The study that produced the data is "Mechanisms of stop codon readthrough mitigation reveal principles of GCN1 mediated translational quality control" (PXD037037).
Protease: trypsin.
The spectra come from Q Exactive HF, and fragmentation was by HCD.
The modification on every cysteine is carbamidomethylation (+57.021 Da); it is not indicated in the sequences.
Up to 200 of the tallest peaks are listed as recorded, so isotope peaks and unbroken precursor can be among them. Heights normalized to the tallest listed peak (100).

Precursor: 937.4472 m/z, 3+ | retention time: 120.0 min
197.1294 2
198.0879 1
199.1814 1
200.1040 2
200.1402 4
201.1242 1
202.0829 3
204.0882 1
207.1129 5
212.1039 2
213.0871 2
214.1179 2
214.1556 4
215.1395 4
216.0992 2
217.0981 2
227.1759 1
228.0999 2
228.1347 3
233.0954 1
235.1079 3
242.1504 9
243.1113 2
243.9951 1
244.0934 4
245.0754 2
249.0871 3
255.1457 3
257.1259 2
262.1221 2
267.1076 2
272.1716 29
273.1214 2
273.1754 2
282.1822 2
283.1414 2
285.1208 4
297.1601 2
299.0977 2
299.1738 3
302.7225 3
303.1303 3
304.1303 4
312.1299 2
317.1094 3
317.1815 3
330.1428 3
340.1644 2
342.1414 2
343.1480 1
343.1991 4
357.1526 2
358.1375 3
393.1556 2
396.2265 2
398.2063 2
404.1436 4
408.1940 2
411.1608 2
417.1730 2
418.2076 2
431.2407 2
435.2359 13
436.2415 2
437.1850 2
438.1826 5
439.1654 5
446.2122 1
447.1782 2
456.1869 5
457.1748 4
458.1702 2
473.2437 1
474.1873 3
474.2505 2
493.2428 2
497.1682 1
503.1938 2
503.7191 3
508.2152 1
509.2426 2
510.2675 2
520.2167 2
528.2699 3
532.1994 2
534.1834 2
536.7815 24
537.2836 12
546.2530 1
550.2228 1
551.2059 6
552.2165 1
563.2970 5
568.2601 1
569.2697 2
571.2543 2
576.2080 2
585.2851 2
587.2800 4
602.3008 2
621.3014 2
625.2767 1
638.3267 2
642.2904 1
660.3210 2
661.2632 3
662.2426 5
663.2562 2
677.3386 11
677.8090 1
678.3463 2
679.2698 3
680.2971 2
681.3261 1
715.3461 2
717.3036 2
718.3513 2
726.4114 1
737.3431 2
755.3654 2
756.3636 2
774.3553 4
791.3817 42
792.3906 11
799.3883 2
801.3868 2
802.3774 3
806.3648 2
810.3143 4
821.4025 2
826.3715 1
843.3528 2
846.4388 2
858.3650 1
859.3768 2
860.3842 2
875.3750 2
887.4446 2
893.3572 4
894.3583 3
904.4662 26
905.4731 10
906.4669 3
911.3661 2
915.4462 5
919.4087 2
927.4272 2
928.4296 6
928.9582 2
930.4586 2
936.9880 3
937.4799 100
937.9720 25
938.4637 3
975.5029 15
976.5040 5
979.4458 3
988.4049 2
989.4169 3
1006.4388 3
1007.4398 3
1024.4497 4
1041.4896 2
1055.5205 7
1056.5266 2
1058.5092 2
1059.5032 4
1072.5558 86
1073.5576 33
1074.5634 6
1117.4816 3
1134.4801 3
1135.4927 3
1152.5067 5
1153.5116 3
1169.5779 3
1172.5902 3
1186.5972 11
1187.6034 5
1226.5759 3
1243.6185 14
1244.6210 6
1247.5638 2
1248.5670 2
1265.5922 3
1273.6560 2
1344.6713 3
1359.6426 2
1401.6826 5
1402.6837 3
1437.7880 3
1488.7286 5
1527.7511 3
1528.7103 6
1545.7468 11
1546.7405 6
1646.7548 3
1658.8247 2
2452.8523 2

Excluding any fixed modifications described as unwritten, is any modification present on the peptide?
No reportable modification.

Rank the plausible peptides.
FSSNDQMTLQIGSGTGNPAINNQYPR
Match confidence: 99%

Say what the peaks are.
y9 1072.5558, y6 791.3817, y9 isotope 1073.5576, y2 272.1716, y7 904.4662, y9^2 536.7815, y8 975.5029, y11 1243.6185, y3 435.2359, y9^2 isotope 537.2836, y15 1545.7468, y10 1186.5972, y5 677.3386, y6 isotope 792.3906, y7 isotope 905.4731, LQ internal 242.1504, y9-17 1055.5205, y9 2nd isotope 1074.5634, y15-17 1528.7103, y11 isotope 1244.6210, b5 551.2059, y15 isotope 1546.7405, b10 1152.5067, y4 563.2970, y10 isotope 1187.6034, y8 isotope 976.5040, y13 1401.6826, a2 207.1129, b6-17 662.2426, y14 1488.7286, b8-18 893.3572, y6-17 774.3553, b3-18 304.1303, DQ internal 244.0934, b9 1024.4497, b7 810.3143, IN-28 internal 200.1402, TLQ internal 343.1991, TL internal 215.1395, LQ-28 internal 214.1556, SSND internal 404.1436, GSGT internal 303.1303, SND internal 317.1094, y2-17 255.1457, b9-18 1006.4388, SN internal 202.0829, y9-17^2 528.2699, b10-18 isotope 1135.4927, b10-18 1134.4801, y12 1344.6713, b6 679.2698, b9-18 isotope 1007.4398, y13 isotope 1402.6837, GTGN internal 330.1428, y15-18 1527.7511, b2 235.1079, b8-18 isotope 894.3583, NDQ internal 358.1375, b10 isotope 1153.5116, b11 1265.5922, b6-18 661.2632, y10-17 1169.5779, QIG internal 299.1738, IN internal 228.1347, y16-17^2 821.4025, b2-18 217.0981, y9-17 isotope 1056.5266, b11-17 1248.5670, y2 isotope 273.1754, NPAI internal 396.2265, PAI internal 282.1822, NPA internal 283.1414, y3 isotope 436.2415, GNPA internal 340.1644, PAINNQ internal 638.3267, TL-18 internal 197.1294, b8 911.3661, PAINN internal 510.2675, NNQY internal 520.2167, TGN internal 273.1214, y16 1658.8247, y10-17^2 585.2851, y5 isotope 678.3463, y3-17 418.2076, y5-17 660.3210, b11-18 1247.5638, NNQ internal 357.1526, y7-17 887.4446, GTG internal 216.0992, b5-17 534.1834, NQ internal 243.1113, SND-18 internal 299.0977, NP internal 212.1039, GTG-18 internal 198.0879, MT internal 233.0954